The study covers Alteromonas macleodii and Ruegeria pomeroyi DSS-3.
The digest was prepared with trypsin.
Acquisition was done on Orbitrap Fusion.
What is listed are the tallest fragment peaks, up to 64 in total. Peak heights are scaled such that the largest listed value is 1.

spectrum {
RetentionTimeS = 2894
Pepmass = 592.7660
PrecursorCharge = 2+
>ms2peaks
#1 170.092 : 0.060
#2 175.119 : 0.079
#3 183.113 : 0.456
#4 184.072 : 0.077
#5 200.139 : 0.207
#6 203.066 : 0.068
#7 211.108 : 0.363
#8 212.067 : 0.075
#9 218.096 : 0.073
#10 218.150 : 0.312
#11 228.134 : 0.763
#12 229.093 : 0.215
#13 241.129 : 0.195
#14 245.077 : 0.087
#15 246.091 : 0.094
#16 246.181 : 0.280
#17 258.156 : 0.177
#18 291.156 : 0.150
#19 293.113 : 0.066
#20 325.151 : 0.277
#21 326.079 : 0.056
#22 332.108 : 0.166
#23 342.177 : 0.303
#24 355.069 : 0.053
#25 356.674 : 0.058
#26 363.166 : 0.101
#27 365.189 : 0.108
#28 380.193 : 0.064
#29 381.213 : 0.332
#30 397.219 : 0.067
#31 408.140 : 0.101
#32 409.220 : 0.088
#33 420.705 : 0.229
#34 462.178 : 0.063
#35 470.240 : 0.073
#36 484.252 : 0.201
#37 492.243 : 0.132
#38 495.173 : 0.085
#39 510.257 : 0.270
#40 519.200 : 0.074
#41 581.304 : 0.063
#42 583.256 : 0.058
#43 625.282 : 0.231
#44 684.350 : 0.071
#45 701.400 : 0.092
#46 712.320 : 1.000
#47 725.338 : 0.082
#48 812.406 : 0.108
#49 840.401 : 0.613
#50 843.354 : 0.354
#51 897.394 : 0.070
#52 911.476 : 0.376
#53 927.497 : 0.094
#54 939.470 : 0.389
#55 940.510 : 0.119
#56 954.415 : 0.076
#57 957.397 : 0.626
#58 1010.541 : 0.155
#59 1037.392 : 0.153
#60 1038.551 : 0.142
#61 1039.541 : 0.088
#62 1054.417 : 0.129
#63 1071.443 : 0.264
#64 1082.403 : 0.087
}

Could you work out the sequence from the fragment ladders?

The precursor ion at m/z 592.7660 carries charge 2+, so its neutral mass is 1183.517 Da.

y series, C-terminal residue first, counted from water plus a proton (19.018):
y2 218.150: +199.132 = a mass that would fit A + K
y3 381.213: +163.063 = Y
y4 510.257: +129.044 = E
y5 625.282: +115.025 = D
y6 712.320: +87.038 = S
y7 843.354: +131.034 = M
y8 957.397: +114.043 = N
y9 1071.443: +114.046 = N
From: last y ion; to: whole peptide (MH+); difference: 113.08 = L/I

Reading the b ions from the N-terminus, with a proton (1.007) as the start:
b2 228.134: +227.127 = a mass that would fit A + R, or L/I + N, or Q + V
b3 342.177: +114.043 = N

Putting the steps together: LNNMSDEY{199.132}. This is not a full sequence. Each L may be isoleucine.

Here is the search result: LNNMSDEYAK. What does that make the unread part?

Gap 199.132 -> AK (199.132)
Whole peptide: calculated 1183.518 Da, measured 1183.517.

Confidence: 99%
Interpreted peaks:
200.139 a2
203.066 internal-SD
211.108 b2-NH3
218.096 internal-NM-CO
218.150 y2
228.134 b2
229.093 internal-NN
245.077 internal-DE
246.091 internal-NM
293.113 internal-EY
325.151 b3-NH3
332.108 internal-SDE
342.177 b3
381.213 y3
408.140 internal-DEY
492.243 y4-H2O
495.173 internal-SDEY
510.257 y4
625.282 y5
712.320 y6
843.354 y7
957.397 y8
1054.417 y9-NH3
1071.443 y9
Looks chimeric with: TRPEPMQVVK (2+), giving y2 246.181, b2 258.156, b4 484.252, b5 581.304, y6 701.400, b7 840.401, y8 927.497, b8 939.470